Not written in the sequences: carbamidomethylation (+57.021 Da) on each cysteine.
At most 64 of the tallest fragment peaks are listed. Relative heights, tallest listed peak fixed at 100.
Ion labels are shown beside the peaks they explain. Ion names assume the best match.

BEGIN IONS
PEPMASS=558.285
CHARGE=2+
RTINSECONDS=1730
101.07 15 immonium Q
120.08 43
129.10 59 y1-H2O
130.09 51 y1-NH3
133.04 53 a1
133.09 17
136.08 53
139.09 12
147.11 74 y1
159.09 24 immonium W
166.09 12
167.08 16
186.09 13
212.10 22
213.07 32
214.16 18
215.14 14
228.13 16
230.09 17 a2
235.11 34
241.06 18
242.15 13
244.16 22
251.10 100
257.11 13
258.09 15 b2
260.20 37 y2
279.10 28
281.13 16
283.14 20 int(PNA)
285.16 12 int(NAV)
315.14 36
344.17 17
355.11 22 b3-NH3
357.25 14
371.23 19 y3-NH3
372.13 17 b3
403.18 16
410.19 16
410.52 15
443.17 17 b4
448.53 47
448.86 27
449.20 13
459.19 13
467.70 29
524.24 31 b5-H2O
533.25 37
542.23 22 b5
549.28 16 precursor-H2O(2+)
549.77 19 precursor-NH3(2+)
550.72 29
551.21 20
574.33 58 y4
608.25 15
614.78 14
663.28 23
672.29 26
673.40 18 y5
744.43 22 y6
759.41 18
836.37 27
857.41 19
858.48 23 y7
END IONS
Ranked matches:
1. CPNAVWQIK (prob. 99%)
Modified residues: only the fixed ones | Molecular formula: C50H78N14O13S | Share of listed intensity explained: 40% | Bond coverage: 6 of 8 | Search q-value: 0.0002 | Observed mass: 1114.555 Da | Stretches of unproven order: C1-P2, W6-Q7

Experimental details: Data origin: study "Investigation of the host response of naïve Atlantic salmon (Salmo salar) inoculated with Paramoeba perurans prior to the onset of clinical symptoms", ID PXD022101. Origin (species): Salmo salar. Peptides were produced with trypsin as the protease. For these measurements the instrument was Q Exactive and fragmentation was done by HCD.